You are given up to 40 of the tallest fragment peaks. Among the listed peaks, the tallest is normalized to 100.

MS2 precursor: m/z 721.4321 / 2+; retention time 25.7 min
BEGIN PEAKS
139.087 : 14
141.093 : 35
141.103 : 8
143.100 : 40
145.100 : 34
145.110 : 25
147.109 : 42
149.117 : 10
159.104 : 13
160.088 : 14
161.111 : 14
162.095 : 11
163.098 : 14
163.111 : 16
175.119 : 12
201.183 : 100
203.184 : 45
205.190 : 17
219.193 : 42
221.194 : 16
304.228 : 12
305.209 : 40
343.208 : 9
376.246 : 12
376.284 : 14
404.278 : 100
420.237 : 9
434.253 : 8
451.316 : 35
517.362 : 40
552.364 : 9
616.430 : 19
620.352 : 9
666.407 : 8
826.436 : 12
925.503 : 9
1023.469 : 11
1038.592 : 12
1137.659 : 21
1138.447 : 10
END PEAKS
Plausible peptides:
1) (itraq8)-VIVC(cam)NTK(itraq8) - secure
Formula: C49[13C]14H112N16[15N]2O17S
Monoisotopic mass: 1440.8584 Da
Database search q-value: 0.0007
Species: Homo sapiens
Measured neutral mass: 1440.850 Da
Peak identities:
BEGIN PEAKS
139.087 : 14 "?"
141.093 : 35 "?"
141.103 : 8 "?"
143.100 : 40 "?"
145.100 : 34 "?"
145.110 : 25 "?"
147.109 : 42 "?"
149.117 : 10 "?"
159.104 : 13 "?"
160.088 : 14 "?"
161.111 : 14 "?"
162.095 : 11 "?"
163.098 : 14 "?"
163.111 : 16 "?"
175.119 : 12 "?"
201.183 : 100 "?"
203.184 : 45 "?"
205.190 : 17 "?"
219.193 : 42 "?"
221.194 : 16 "?"
304.228 : 12 "?"
305.209 : 40 "intact tag"
343.208 : 9 "?"
376.246 : 12 "?"
376.284 : 14 "a1"
404.278 : 100 "b1"
420.237 : 9 "?"
434.253 : 8 "?"
451.316 : 35 "y1"
517.362 : 40 "b2"
552.364 : 9 "y2"
616.430 : 19 "b3"
620.352 : 9 "?"
666.407 : 8 "y3"
826.436 : 12 "y4"
925.503 : 9 "y5"
1023.469 : 11 "?"
1038.592 : 12 "y6"
1137.659 : 21 "?"
1138.447 : 10 "?"
END PEAKS

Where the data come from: The sample was prepared from Homo sapiens. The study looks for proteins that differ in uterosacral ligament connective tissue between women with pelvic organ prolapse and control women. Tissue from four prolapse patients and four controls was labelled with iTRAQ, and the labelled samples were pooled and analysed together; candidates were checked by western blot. Digest: trypsin. Instrument used: Q Exactive.